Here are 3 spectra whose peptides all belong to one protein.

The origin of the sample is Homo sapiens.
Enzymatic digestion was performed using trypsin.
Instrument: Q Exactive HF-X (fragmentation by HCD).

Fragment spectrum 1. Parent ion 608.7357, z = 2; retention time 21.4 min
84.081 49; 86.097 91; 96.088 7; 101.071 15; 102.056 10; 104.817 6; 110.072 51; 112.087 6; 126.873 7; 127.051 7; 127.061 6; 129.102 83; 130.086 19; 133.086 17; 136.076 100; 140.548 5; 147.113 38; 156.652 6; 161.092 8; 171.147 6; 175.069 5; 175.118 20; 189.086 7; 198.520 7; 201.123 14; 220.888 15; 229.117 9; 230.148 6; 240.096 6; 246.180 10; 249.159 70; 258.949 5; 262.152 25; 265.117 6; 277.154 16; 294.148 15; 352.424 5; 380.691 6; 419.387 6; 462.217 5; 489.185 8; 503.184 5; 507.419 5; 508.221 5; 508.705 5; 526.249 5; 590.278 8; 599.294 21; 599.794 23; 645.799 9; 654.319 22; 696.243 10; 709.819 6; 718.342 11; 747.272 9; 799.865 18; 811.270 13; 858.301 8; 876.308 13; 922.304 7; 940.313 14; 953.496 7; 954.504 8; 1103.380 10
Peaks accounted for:
y1 147.113
y2 294.148
y6 696.243
y7 811.270
y8 940.313
y9 1103.380
b2 277.154
y1-H2O 129.102
y1-NH3 130.086
y2-CH4SO 230.148
y7-CH4SO 747.272
y8-H2O 922.304
a2 249.159
imm(K-NH3) 84.081
imm(L/I) 86.097
imm(E) 102.056
imm(Y) 136.076
Interpretation: IYEDGDDDM[+15.9949]K (0.99)

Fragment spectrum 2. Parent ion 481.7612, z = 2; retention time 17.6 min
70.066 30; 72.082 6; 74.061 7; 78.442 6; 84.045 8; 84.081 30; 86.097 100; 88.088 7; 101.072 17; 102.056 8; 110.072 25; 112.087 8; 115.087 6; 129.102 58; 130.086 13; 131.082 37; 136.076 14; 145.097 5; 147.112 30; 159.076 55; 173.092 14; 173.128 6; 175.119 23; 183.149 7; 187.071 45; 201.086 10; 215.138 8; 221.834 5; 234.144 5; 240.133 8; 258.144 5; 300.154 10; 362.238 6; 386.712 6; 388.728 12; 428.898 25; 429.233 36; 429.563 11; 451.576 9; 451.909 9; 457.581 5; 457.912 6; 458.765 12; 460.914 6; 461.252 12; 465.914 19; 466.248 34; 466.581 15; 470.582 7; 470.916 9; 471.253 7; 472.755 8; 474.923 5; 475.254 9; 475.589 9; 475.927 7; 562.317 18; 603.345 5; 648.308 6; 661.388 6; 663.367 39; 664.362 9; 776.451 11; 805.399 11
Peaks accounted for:
y1 147.112
y2 234.144
y3 362.238
y5 562.317
y6 663.367
y7 776.451
y7^2 388.728
b2 187.071
b3 300.154
y1-H2O 129.102
y1-NH3 130.086
a2 159.076
p-H2O^2 472.755
imm(T) 74.061
imm(E-H2O) 84.045
imm(K-NH3) 84.081
imm(L/I) 86.097
imm(E) 102.056
Interpretation: DALTAEKSK (0.99)

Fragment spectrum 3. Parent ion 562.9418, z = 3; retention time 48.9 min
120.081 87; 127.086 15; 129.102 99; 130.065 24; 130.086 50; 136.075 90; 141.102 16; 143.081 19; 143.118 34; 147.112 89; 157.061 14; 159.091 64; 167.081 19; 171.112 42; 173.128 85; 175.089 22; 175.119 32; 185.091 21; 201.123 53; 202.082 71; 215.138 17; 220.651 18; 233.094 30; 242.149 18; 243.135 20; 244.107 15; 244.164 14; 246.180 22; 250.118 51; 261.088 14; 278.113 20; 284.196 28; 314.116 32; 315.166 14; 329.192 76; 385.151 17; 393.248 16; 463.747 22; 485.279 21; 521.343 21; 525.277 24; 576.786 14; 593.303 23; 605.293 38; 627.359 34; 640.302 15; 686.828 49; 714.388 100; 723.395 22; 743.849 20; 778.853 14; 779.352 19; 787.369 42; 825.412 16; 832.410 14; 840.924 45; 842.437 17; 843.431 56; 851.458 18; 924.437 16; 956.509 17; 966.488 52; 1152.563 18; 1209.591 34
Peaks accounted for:
y1 147.112
y2 246.180
y3 393.248
y4 521.343
y6 723.395
y7 851.458
y8 966.488
y9 1152.563
y9^2 576.786
y10 1209.591
y10^2 605.293
y11^2 686.828
y12^2 743.849
y13^2 787.369
b2 201.123
b3 315.166
y1-H2O 129.102
y1-NH3 130.086
y13-NH3^2 778.853
a2 173.128
internal SN 202.082
internal GW 244.107
internal NY-CO 250.118
internal NY 278.113
imm(F) 120.081
imm(Y) 136.075
imm(W) 159.091
y13-NH3^2 13C 779.352
Interpretation: ISNYGWDQSDKFVK (0.99)

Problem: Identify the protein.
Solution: Calcyclin-binding protein (CACYBP, Q9HB71).

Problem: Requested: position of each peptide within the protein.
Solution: DALTAEKSK (27-35), ISNYGWDQSDKFVK (75-88), IYEDGDDDMK (198-207).

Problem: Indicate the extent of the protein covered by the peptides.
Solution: The coverage comes to 33 of 228 residues, or 14%.